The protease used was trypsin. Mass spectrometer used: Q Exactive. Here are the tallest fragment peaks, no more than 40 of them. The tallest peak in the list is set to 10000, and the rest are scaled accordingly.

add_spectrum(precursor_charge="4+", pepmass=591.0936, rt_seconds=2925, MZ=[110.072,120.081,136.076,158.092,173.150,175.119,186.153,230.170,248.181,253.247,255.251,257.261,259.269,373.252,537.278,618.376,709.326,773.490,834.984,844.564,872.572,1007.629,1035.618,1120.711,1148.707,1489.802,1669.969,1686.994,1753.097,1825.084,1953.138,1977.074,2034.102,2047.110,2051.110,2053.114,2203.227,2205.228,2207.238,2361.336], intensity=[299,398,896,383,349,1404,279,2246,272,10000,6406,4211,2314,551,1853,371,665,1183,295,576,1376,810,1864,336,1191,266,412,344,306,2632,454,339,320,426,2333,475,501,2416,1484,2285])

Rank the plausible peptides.
(tmt)-GK(tmt)EVYLFK(tmt)GDQYAR (confidence 99%)

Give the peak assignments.
imm F	120.081
imm Y	136.076
y1-NH3	158.092
y1	175.119
whole tag	230.170
y4	537.278
y6	709.326
b3	773.490
a5	1007.629
b5	1035.618
a6	1120.711
b6	1148.707
y10	1489.802
b10	1825.084
b11	1953.138

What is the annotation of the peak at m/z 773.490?
Peak m/z 773.490 -> b3: the first 3 residues (GKE), charge 1+.

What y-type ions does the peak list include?
y1, y4, y6 and y10.

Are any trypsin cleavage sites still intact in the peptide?
No cut occurred after K2 and K8, so the count is 2.

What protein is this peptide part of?
Albumin-2 (P08688, Pisum sativum), residues 130 to 143; it is shared, with other genes numbering 1.